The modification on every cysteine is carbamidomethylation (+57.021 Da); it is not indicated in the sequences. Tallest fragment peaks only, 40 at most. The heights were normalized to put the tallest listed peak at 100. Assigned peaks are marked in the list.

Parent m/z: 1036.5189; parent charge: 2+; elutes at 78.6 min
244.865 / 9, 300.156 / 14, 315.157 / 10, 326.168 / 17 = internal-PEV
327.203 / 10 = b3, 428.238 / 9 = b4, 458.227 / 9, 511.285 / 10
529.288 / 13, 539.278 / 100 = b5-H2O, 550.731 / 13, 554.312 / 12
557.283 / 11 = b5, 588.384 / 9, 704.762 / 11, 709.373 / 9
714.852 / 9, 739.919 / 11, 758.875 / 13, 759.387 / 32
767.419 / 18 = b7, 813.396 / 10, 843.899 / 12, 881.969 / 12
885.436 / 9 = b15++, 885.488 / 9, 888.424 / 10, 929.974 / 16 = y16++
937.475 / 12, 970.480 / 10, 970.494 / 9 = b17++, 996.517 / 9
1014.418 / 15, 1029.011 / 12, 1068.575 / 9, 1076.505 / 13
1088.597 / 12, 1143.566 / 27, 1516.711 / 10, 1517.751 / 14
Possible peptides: {"NVITEPIYPEVVHMFAVN": "moderate, 75%", "something unlisted": "very weak, 25%"}
Measured neutral mass: 2071.023 Da

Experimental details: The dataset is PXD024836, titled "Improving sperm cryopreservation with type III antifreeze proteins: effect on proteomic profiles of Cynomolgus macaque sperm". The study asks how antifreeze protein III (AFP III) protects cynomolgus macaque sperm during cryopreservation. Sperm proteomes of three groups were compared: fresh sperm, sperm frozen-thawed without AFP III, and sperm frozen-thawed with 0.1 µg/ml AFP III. Conditions of this sample: organism: Macaca fascicularis; material: sperm. Protease used: trypsin. Analysis was carried out on timsTOF Pro.